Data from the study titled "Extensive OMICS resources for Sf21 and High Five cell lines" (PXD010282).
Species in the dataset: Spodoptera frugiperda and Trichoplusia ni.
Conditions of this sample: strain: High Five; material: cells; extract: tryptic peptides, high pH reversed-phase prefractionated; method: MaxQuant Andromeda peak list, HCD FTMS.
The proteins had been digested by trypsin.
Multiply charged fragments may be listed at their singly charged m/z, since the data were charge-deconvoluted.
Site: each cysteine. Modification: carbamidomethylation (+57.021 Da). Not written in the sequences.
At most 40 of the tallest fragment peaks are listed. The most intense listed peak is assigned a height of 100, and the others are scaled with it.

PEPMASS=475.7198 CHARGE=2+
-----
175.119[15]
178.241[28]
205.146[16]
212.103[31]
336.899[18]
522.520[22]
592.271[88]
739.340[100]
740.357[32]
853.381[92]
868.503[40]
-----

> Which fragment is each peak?
175.119 -> y1 +R | 592.271 -> y5 | 739.340 -> y6 +F | 853.381 -> y7 +N | 212.103 -> b2 +PN

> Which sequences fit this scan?
1. PNFSNSER | high, 99%

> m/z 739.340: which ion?
m/z 739.340 is labelled y6, which refers to the last 6 residues (FSNSER), charge 1+.

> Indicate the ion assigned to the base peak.
Ion y6 is the peak at m/z 739.340: the last 6 residues (FSNSER), charge 1+.